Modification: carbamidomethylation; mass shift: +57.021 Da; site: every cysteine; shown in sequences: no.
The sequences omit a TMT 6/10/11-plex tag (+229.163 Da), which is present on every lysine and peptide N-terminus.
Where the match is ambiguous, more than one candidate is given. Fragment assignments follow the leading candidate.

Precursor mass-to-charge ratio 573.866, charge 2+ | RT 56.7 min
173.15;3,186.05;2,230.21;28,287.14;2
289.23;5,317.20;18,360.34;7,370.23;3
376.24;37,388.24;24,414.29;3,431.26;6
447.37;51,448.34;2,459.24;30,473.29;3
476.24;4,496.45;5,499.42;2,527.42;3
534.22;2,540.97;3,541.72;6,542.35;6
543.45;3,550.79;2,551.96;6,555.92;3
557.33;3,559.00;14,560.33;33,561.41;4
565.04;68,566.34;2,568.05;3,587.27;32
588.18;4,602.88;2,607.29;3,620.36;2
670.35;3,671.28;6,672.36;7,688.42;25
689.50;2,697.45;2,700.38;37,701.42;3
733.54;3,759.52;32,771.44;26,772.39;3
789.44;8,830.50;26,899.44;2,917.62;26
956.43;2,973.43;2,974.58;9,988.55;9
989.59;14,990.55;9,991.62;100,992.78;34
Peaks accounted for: 289.23 -> a_1, 317.20 -> b_1, 360.34 -> a_2, 370.23 -> b_2-H2O, 376.24 -> y_1, 388.24 -> b_2, 431.26 -> a_3, 447.37 -> y_2, 448.34 -> y_2+i, 459.24 -> b_3, 542.35 -> y_3-H2O, 543.45 -> y_3-H2O+i, 560.33 -> y_3, 561.41 -> y_3+i, 565.04 -> prec-H2O^2, 587.27 -> b_4, 588.18 -> b_4+i, 672.36 -> a_5, 688.42 -> y_4, 689.50 -> y_4+i, 700.38 -> b_5, 701.42 -> b_5+i, 759.52 -> y_5, 771.44 -> b_6, 772.39 -> b_6+i, 830.50 -> y_6
Call: SAAQLAK [99%]
Modifications: only the fixed ones
Chemical formula: C45[13C]8H93N11[15N]2O14
Calculated mass: 1145.7174 Da
Taxon: Paratrimastix pyriformis
Measured neutral mass: 1145.717 Da
Residues the ladder does not order: none

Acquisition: The sample is from Paratrimastix pyriformis. Sample details: material: cells; tmt channels: differential centrifugation subcellular fractions (LOPIT). Protein digestion was performed with trypsin. MS2 spectra: CID, acquired on Orbitrap Fusion. Fragment m/z values are accurate only to about 0.5.